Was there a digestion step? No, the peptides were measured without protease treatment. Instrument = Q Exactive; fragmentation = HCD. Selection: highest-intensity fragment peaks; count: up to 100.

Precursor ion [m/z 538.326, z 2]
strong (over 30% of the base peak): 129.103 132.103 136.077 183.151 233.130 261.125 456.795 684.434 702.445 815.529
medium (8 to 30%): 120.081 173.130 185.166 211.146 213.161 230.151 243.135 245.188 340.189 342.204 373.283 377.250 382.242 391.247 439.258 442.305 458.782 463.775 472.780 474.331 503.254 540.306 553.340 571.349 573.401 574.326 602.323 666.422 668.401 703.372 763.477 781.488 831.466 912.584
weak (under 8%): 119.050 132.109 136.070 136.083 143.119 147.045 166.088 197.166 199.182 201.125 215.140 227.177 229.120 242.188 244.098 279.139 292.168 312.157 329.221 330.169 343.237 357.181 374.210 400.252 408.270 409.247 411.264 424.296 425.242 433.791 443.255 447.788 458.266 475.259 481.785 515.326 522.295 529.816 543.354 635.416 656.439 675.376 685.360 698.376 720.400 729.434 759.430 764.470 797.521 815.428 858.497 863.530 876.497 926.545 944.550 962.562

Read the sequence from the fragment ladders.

Converting the precursor at m/z 538.326 (2+) to neutral mass gives 1074.637 Da.

Stepping through the y ions from the C-terminus, beginning from water plus a proton (19.018):
y1 132.103: +113.085 = L/I
y2 245.188: +113.085 = L/I
y3 373.283: +128.095 = K
y4 474.331: +101.048 = T
y5 573.401: +99.070 = V
y6 702.445: +129.044 = E
y7 815.529: +113.084 = L/I
y8 912.584: +97.055 = P
Final y -> MH+: 163.06 = Y

b ladder, read from the N-terminal end, beginning with a proton (1.007):
b2 261.125: +260.118 = tentatively L/I + M(+15.99), or P + Y, order unknown
b3 374.210: +113.085 = L/I
b4 503.254: +129.044 = E
b5 602.323: +99.069 = V
b6 703.372: +101.049 = T
b7 831.466: +128.094 = K
b8 944.550: +113.084 = L/I
From the last b ion up to MH+ less water: 113.08 = L/I

The matched sequence, YPLEVTKLI, has a theoretical mass of 1074.632 Da. The ladders do not distinguish L from I.

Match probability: 99%
Matched peaks: 136.08 (Imm-Y), 456.80 (y8^2), 233.13 (a2), 261.13 (b2), 183.15 (internal PL-CO), 702.45 (y6), 684.43 (y6-H2O), 132.10 (y1), 815.53 (y7), 245.19 (y2), 230.15 (internal TK), 211.15 (internal PL), 340.19 (internal PLE), 831.47 (b7), 503.25 (b4), 439.26 (internal PLEV), 668.40 (internal PLEVTK), 573.40 (y5), 474.33 (y4), 373.28 (y3), 243.14 (internal LE), 703.37 (b6), 602.32 (b5), 912.58 (y8), 472.78 (b8^2), 463.78 (b8-H2O^2), 540.31 (internal PLEVT), 173.13 (internal VT-CO), 342.20 (internal LEV), 442.31 (internal VTKL), 574.33 (a5), 215.14 (internal LE-CO), 685.36 (b6-H2O), 329.22 (internal VTK), 374.21 (b3), 458.27 (internal EVTK), 447.79 (y8-H2O^2), 944.55 (b8), 443.26 (internal LEVT), 343.24 (internal TKL), 201.13 (internal VT), 229.12 (internal EV), 926.55 (b8-H2O), 330.17 (internal EVT), 675.38 (a6), 529.82 (p-NH3^2), 408.27 (y7^2), 475.26 (a4), 227.18 (y2-H2O), 797.52 (y7-H2O), 312.16 (internal EVT-H2O), 242.19 (internal KL)